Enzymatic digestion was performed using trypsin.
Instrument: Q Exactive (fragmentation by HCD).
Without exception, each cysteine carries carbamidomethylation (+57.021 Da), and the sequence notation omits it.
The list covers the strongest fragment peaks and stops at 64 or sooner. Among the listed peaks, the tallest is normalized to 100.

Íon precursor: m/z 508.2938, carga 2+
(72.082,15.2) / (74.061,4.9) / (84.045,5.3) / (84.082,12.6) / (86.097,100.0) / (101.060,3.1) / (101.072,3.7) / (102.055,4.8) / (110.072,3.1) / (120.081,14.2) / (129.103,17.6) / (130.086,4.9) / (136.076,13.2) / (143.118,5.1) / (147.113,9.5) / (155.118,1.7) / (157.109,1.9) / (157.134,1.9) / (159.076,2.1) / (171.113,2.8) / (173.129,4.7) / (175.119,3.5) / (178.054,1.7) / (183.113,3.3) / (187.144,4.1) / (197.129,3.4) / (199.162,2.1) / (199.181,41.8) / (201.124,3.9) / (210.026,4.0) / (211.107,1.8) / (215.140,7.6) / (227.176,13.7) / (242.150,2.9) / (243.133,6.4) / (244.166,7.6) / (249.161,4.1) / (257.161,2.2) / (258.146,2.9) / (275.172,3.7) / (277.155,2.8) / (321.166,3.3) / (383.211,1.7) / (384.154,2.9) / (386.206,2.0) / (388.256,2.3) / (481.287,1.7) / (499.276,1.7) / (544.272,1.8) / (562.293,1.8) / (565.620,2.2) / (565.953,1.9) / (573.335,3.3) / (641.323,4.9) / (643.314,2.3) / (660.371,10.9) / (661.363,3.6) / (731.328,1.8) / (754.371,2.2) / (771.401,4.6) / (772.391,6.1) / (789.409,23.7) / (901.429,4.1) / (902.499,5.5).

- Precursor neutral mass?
  1014.573 Da, the result of (m/z minus 1.00728) times 2.

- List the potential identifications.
  LLESGQLQK
Estimated confidence: firm

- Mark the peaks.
  147.113: y1+; 275.172: y2+; 388.256: y3+; 573.335: y5+; 660.371: y6+; 789.409: y7+; 902.499: y8+; 227.176: b2+; 129.103: y1-H2O+; 130.086: y1-NH3+; 257.161: y2-H2O+; 258.146: y2-NH3+; 771.401: y7-H2O+; 772.391: y7-NH3+; 386.206: y7-H2O++; 199.181: a2+; 215.140: internal LE-CO; 242.150: internal QL; 243.133: internal LE; 84.045: immonium E-H2O; 84.082: immonium K-NH3; 86.097: immonium L/I; 101.072: immonium Q; 102.055: immonium E